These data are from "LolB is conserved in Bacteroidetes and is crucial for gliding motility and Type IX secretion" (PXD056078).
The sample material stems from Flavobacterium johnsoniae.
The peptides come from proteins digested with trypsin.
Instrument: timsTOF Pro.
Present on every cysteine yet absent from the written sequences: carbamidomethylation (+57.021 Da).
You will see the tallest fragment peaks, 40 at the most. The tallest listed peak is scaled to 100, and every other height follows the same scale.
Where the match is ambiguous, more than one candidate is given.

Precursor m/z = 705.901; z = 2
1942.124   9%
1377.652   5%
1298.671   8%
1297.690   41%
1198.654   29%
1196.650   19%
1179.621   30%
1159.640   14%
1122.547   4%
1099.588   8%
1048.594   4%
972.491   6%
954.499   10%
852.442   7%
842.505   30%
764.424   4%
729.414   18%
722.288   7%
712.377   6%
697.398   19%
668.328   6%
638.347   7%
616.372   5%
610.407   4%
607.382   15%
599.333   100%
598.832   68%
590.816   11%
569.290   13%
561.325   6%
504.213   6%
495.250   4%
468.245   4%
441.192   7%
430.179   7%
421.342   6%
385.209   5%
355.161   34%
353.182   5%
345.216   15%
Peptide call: ITPEQLEAAITPK - almost certain
Modifications: none | Elemental formula: C63H107N15O21 | Calculated monoisotopic mass: 1409.7766 Da | Explained intensity: 65% | Backbone bonds with an ion: 6 of 12 | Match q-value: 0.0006 | Precursor neutral mass: 1409.787 Da
Labelled peaks: 345.22 = y3+, 729.41 = y7+, 842.51 = y8+, 1099.59 = y10+, 1196.65 = y11+, 598.83 = y11++, 1297.69 = y12+, 569.29 = b5+, 712.38 = y7-NH3+, 1179.62 = y11-NH3+, 355.16 = internal PEQ, 385.21 = internal LEAA, 468.25 = internal PEQL, 668.33 = internal PEQLEA, 599.33 = y11++ iso1